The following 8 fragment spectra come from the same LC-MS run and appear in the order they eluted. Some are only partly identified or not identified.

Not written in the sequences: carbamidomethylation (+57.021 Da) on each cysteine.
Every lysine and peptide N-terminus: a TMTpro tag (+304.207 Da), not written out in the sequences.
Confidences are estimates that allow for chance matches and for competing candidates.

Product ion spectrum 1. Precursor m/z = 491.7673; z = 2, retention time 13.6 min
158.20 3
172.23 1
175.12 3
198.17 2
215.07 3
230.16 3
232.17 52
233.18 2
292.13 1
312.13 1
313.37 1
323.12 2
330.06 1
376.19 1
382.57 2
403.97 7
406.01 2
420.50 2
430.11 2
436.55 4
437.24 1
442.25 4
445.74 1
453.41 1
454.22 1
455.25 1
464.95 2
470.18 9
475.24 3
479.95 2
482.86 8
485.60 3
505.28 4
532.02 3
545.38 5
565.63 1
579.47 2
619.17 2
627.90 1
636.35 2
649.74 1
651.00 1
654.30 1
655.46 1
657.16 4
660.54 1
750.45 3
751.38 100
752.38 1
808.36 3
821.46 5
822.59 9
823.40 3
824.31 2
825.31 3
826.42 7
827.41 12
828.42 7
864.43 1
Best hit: unassigned

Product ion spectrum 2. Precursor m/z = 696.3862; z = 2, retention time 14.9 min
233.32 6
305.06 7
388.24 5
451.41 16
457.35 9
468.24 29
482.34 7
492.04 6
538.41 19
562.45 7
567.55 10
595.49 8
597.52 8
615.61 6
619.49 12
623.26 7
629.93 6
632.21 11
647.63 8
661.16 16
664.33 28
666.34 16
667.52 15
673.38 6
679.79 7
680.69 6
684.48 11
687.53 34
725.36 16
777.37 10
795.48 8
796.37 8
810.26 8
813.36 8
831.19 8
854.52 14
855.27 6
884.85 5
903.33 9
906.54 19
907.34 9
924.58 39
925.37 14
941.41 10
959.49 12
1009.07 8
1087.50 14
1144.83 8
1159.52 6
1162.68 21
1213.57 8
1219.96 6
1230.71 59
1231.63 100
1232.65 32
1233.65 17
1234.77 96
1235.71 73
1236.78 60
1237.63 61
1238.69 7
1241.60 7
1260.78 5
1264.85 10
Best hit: SFGEESK
Confidence in the match: tentative, 50%
Close rivals: none in contention
Peaks accounted for: 451.41 y1; 538.41 y2; 667.52 y3; 796.37 y4; 725.36 b4; 854.52 b5; 941.41 b6; 687.53 parent-H2O^2

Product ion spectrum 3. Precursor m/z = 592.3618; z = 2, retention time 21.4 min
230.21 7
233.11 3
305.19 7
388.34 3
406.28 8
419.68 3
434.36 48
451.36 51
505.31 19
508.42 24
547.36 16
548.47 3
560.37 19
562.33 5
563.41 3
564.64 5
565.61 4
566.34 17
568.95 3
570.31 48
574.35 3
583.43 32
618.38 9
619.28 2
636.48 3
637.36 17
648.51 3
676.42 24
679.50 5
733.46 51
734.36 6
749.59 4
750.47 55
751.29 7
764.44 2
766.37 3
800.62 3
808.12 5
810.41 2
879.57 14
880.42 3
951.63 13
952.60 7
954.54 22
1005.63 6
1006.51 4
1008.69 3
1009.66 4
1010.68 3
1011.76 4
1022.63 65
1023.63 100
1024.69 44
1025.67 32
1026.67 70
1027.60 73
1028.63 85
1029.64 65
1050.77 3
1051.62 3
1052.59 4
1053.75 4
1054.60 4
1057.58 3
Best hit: not identified

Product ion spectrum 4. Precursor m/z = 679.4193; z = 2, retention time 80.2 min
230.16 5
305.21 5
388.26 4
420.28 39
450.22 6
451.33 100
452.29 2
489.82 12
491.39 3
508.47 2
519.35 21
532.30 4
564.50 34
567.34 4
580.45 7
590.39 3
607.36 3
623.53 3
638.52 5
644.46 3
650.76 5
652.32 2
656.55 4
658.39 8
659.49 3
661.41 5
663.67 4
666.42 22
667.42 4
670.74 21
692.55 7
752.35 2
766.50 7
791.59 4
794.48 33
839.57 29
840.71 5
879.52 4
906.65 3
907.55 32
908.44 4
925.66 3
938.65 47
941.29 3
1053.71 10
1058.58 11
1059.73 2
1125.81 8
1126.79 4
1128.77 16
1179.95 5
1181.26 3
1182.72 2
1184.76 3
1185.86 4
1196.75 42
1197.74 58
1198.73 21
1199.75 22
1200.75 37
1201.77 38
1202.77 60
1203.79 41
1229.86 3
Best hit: unassigned

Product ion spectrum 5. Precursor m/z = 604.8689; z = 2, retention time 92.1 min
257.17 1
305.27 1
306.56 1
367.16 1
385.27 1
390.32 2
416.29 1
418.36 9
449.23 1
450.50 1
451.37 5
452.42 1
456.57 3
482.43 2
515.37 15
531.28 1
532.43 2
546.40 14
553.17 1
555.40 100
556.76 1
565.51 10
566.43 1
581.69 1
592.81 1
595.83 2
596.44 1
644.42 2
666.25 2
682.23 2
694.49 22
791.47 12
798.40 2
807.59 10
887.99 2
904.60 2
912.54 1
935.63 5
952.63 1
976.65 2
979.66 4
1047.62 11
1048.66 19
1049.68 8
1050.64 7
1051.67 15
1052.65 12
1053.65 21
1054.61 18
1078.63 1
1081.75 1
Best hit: LFEIQRV
Confidence in the match: good, 90%
Close rivals: none in contention
Modified residues: only the fixed ones
Chemical formula: C50[13C]7H94N12[15N]2O14
Calculated monoisotopic mass: 1207.7249 Da
Share of listed intensity explained: 28%
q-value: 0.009
Order not shown by the fragments: none
Peaks accounted for: 515.37 y4; 791.47 y6; 418.36 b1; 565.51 b2; 694.49 b3; 807.59 b4; 935.63 b5; 546.40 b6^2; 390.32 a1; 595.83 parent-H2O^2; 566.43 b2 13C

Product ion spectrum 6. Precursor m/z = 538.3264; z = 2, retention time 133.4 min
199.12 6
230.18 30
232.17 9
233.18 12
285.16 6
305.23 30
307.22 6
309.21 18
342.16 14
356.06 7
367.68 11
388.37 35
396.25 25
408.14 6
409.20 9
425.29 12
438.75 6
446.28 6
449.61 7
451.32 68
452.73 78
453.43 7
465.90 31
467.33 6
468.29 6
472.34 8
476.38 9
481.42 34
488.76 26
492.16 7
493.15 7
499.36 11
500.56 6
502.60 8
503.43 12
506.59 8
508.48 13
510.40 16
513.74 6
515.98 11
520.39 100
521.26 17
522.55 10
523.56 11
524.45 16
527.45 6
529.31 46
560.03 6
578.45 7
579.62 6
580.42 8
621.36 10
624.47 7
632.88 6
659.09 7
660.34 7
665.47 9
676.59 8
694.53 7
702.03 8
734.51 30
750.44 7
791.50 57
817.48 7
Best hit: not identified

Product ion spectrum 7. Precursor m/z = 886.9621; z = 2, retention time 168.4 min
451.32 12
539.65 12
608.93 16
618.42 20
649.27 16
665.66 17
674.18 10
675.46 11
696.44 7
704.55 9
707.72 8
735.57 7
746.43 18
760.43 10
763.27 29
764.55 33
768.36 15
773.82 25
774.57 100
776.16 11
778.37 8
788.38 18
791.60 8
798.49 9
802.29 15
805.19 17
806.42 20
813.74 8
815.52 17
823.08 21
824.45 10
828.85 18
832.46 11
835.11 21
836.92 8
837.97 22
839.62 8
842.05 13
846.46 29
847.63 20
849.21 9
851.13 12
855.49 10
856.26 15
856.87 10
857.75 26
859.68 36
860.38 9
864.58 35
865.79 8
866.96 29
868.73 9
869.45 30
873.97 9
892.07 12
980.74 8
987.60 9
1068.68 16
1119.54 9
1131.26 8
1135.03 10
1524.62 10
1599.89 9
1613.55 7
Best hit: no peptide assigned

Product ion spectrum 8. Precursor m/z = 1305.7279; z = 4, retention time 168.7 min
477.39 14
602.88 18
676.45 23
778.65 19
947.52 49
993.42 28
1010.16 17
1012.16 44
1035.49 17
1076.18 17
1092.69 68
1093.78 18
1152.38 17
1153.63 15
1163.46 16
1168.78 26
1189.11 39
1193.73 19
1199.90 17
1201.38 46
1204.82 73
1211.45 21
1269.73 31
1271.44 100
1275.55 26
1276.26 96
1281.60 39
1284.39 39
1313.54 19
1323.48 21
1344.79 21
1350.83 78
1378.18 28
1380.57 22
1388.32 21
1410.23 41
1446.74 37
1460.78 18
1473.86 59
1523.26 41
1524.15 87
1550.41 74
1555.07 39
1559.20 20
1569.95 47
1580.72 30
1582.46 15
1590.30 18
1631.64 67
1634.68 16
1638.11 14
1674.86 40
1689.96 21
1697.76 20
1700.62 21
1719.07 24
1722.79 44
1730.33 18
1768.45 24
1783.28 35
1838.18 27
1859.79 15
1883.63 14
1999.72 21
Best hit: unknown

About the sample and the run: The origin of the sample is Homo sapiens. The sample: strain: HEK293T; material: cell lysate, soluble fraction after heating; treatment: thermal gradient 42-62 °C (PISA); fraction: 2. Proteins were proteolysed with trypsin. Instrument: Orbitrap Eclipse; fragmentation: CID. MS2 resolution: low (0.5 m/z tolerance).